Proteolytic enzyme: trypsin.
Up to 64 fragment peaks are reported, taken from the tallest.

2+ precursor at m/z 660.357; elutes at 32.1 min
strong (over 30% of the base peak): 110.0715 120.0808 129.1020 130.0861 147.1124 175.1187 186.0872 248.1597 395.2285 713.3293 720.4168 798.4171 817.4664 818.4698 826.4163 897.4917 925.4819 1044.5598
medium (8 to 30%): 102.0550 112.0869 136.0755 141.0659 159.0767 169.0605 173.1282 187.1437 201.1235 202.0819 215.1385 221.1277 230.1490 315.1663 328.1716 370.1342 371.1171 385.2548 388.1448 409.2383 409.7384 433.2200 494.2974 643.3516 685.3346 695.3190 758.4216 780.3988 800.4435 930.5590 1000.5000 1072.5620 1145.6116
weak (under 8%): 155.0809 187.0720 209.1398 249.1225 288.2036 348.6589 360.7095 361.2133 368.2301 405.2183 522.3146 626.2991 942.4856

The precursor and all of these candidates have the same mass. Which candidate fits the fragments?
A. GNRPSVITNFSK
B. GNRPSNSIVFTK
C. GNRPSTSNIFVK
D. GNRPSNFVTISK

Pick B, GNRPSNSIVFTK. How many b and y ions match? 2 for A, 9 for B, 2 for C and 3 for D.

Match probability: 99%
Fragment assignments:
m/z 112.0869: imm R-NH3
m/z 120.0808: imm F
m/z 129.1020: y1-H2O+
m/z 130.0861: y1-NH3+
m/z 147.1124: y1+
m/z 230.1490: y2-H2O+
m/z 248.1597: y2+
m/z 315.1663: NSI internal
m/z 328.1716: b3+
m/z 348.6589: b7-NH3++
m/z 395.2285: y3+
m/z 494.2974: y4+
m/z 626.2991: b6+
m/z 685.3346: a7+
m/z 695.3190: b7-H2O+
m/z 713.3293: b7+
m/z 798.4171: a8+
m/z 826.4163: b8+
m/z 897.4917: a9+
m/z 925.4819: b9+